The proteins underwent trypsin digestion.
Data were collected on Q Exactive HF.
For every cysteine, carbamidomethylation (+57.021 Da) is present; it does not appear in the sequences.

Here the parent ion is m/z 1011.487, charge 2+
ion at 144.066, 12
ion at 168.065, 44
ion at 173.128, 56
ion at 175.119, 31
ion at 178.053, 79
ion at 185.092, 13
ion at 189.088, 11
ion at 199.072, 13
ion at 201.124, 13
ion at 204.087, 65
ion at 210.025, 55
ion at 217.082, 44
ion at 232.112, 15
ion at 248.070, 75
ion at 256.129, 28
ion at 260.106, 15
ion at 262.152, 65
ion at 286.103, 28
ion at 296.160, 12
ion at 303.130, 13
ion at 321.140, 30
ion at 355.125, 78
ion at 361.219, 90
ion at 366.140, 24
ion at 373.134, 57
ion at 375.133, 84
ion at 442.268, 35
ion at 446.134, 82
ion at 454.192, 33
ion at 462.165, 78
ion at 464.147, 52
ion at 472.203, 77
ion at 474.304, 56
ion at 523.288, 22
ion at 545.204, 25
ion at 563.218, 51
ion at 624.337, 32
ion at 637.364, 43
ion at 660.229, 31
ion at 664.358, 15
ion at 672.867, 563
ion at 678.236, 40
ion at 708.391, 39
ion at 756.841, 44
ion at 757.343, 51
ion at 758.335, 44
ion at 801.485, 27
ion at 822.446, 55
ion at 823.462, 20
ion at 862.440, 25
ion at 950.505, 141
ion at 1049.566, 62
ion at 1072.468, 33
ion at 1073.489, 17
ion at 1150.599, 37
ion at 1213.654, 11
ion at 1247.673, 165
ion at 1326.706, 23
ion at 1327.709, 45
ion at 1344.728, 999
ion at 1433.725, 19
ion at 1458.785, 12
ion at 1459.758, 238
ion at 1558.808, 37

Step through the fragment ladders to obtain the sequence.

The precursor has m/z 1011.487 and charge 2+, which gives a neutral mass of 2020.959 Da.

The y series is read from the C-terminus and starts from water plus a proton (19.018):
y1 175.119: +156.101 = R
y2 262.152: +87.033 = S
y3 361.219: +99.067 = V
y4 474.304: +113.085 = L/I
y5 637.364: +163.060 = Y
y6 708.391: +71.027 = A
y7 822.446: +114.055 = N
y8 950.505: +128.059 = Q
y9 1049.566: +99.061 = V
y11 1247.673: +198.107 = maybe P + T; order not shown
y12 1344.728: +97.055 = P
y13 1459.758: +115.030 = maybe D
y14 1558.808: +99.050 = V
Gap between the last y ion and the whole peptide (MH+): 463.16 = residues not identified by this step

The b series is read from the N-terminus and starts from a proton (1.007):
b2 217.082: +216.075 = maybe D + T, or E + S; order not shown
b4 464.147: +247.065 = maybe C(+57.02) + S; order not shown
b5 563.218: +99.071 = V
b6 678.236: +115.018 = maybe D
b(n) 1072.468: +394.232 = residues not identified by this step

What the steps support is [216.075][247.065]V[115.018]P[198.107]VQNAYLVSR; they leave the rest open. Any L could be I.

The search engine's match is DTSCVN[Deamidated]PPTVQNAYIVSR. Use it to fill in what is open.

DT accounts for the 216.075 gap (calc. 216.075).
SC[Carbamidomethyl] accounts for the 247.065 gap (calc. 247.063).
N[Deamidated] accounts for the 115.018 gap (calc. 115.027).
PT accounts for the 198.107 gap (calc. 198.100).
The whole peptide comes to 2020.952 Da, against 2020.959 measured.

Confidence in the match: 99%
Assigned peaks: TV-CO internal (173.13), y(1) (175.12), a(2) (189.09), b(2)-H2O (199.07), TV internal (201.12), b(2) (217.08), CV-CO internal (232.11), SC internal (248.07), CV internal (260.11), y(2) (262.15), b(3)-H2O (286.10), PPT internal (296.16), y(3) (361.22), CVN[Deamidated] internal (375.13), b(4)-H2O (446.13), SCVN[Deamidated] internal (462.17), b(4) (464.15), y(4) (474.30), PPTVQ internal (523.29), b(5)-H2O (545.20), b(5) (563.22), y(11)^2 (624.34), y(5) (637.36), b(6)-H2O (660.23), y(12)-NH3^2 (664.36), y(12)^2 (672.87), b(6) (678.24), y(6) (708.39), y(7) (822.45), y(8) (950.51), y(9) (1049.57), b(10) (1072.47), y(11) (1247.67), y(12)-H2O (1326.71), y(12)-NH3 (1327.71), y(12) (1344.73), y(13) (1459.76), y(14) (1558.81)